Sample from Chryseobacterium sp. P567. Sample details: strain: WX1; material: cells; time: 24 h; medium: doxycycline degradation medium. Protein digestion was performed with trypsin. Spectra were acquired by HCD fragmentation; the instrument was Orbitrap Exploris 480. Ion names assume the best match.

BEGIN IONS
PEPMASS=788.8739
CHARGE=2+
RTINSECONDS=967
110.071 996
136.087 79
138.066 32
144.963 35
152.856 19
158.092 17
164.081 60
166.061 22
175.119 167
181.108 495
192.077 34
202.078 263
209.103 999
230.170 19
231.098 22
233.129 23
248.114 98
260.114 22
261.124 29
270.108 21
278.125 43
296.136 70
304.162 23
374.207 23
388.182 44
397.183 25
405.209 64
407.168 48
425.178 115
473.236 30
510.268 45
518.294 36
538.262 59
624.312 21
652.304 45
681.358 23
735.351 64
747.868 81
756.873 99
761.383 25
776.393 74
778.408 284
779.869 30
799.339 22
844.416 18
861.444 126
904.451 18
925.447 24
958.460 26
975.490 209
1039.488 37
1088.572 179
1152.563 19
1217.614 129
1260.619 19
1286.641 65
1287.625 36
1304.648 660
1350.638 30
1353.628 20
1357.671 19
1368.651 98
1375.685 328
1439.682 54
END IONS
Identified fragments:
175.119 y1 +R
304.162 y2 +E
405.209 y3 +T
518.294 y4 +I
681.358 y5 +Y
778.408 y6 +P
925.447 y7 +M[Oxidation]
1039.488 y8 +N
1152.563 y9 +L
1368.651 y11 +SE
1439.682 y12 +A
209.103 b2 +HA
296.136 b3 +S
425.178 b4 +E
538.262 b5 +L
652.304 b6 +N
799.339 b7 +M[Oxidation]
158.092 y1-NH3
388.182 y3-NH3
761.383 y6-NH3
861.444 y7-CH4SO
975.490 y8-CH4SO
1088.572 y9-CH4SO
1217.614 y10-CH4SO
1304.648 y11-CH4SO
1350.638 y11-H2O
1375.685 y12-CH4SO
278.125 b3-H2O
407.168 b4-H2O
181.108 a2
397.183 a4
510.268 a5
624.312 a6
756.873 precursor-CH4SO^2
779.869 precursor-H2O^2
231.098 internal-TE
233.129 internal-PY-CO
261.124 internal-PY
374.207 internal-PYI
110.071 imm. H
Candidate: HASELNM[Oxidation]PYITER
Confidence: 99%
PTMs: oxidation on M7
Explained intensity: 83%
Backbone bonds with an ion: 12 of 12
Neutral mass: 1575.733 Da
Order taken from the database: none